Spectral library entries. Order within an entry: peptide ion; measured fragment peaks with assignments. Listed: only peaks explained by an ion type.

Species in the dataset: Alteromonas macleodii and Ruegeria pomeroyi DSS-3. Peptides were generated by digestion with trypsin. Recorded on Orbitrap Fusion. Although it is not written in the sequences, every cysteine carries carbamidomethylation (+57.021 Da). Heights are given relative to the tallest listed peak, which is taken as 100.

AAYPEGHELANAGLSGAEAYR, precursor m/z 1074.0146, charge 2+
"175.119","39" [y1]
"227.102","23" [PE internal]
"409.220","24" [y3]
"550.223","25" [PEGHE internal]
"726.318","22" [b7]
"753.349","27" [y7]
"779.888","24" [y15++]
"855.360","22" [b8]
"912.935","21" [y18-NH3++]
"921.441","100" [y18++]
"968.443","20" [b9]
"994.492","40" [y10]
"1065.007","23" [precursor-H2O++]
"1108.538","62" [y11]
"1179.575","71" [y12]
"1292.659","51" [y13]
"1421.703","56" [y14]
"1558.769","41" [y15]
"1615.778","19" [y16]
Estimated confidence: almost certain